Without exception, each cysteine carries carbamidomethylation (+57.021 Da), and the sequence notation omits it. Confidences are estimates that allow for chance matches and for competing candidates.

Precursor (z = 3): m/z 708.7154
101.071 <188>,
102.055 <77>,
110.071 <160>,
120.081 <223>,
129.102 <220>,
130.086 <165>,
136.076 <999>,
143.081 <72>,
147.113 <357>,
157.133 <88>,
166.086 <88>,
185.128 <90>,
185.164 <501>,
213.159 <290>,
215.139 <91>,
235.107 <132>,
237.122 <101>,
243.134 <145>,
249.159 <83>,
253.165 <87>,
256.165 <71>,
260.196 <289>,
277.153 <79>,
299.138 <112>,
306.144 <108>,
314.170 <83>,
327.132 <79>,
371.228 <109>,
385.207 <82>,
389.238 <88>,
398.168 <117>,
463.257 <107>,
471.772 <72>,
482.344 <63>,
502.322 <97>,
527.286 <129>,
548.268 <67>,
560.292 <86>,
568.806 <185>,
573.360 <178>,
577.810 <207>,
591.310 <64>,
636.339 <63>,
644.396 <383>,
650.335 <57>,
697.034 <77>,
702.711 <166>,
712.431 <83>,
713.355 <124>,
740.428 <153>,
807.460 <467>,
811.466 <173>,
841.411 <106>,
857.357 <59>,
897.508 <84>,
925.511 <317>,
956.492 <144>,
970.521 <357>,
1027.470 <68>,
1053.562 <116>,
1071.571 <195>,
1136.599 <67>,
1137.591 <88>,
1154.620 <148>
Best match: IVLREEANQTYYAALEIK [99%]
Elemental formula: C96H154N24O30 | Precursor error: -0.9 ppm | Share of listed intensity explained: 85% | Cleavages seen: 14 of 17 | From protein: BMA-DIM-1 (bma-dim-1, A0A0K0J5A2) | Taxon: Brugia malayi | Precursor neutral mass: 2123.124 Da | Stretches of unproven order: I1-V2, L3-R4
Annotation: 101.071: Imm-Q | 102.055: Imm-E | 129.102: y1-H2O | 130.086: y1-NH3 | 136.076: Imm-Y | 143.081: internal AA | 147.113: y1 | 157.133: internal AL-CO | 185.128: internal AL | 185.164: a2 | 213.159: b2 | 215.139: internal LE-CO | 235.107: internal YA | 243.134: internal LE | 256.165: internal AAL | 260.196: y2 | 299.138: internal YY-CO | 306.144: internal YAA | 314.170: internal ALE | 327.132: internal YY | 371.228: y3-H2O | 385.207: internal AALE | 389.238: y3 | 398.168: internal YYA | 463.257: b8^2 | 482.344: b4 | 502.322: y4 | 527.286: b9^2 | 568.806: b10-H2O^2 | 573.360: y5 | 577.810: b10^2 | 591.310: y10-H2O^2 | 644.396: y6 | 650.335: b11-H2O^2 | 702.711: p-H2O^3 | 712.431: a6 | 740.428: b6 | 807.460: y7 | 811.466: b7 | 897.508: a8 | 925.511: b8 | 956.492: y16^2 | 970.521: y8 | 1053.562: b9 | 1071.571: y9 | 1136.599: b10-H2O | 1137.591: b10-NH3 | 1154.620: b10

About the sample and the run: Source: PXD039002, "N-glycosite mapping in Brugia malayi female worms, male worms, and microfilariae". The sample material stems from Brugia malayi. Sample details: material: whole worms; time: adult male; treatment: PNGase F deglycosylation in 18O water; extract: total tryptic peptides (no enrichment). The sample was digested using trypsin. MS used: Q Exactive.